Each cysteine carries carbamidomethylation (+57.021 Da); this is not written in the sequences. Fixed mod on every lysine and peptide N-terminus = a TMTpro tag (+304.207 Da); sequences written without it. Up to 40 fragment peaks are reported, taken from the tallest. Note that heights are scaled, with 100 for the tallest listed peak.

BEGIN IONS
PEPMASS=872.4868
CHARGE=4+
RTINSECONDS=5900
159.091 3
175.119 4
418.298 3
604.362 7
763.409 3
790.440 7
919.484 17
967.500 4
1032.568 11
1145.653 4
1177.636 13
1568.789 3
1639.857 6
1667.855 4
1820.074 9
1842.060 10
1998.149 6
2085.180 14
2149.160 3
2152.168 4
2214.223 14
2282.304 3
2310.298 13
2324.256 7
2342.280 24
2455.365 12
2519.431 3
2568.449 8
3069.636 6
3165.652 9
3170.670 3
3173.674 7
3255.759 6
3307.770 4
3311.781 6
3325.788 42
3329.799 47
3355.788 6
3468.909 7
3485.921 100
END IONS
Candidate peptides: unknown
Neutral mass: 3485.918 Da

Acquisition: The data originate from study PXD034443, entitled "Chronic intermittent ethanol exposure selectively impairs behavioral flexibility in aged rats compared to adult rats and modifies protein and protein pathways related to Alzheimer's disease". Sample organism: Rattus norvegicus. The sample: material: hippocampus; time: aged (70 weeks old at start); tmt mix: ethanol gavage and water gavage rats; fraction: 15. Proteolysis was carried out with trypsin. Source instrument: Q Exactive HF.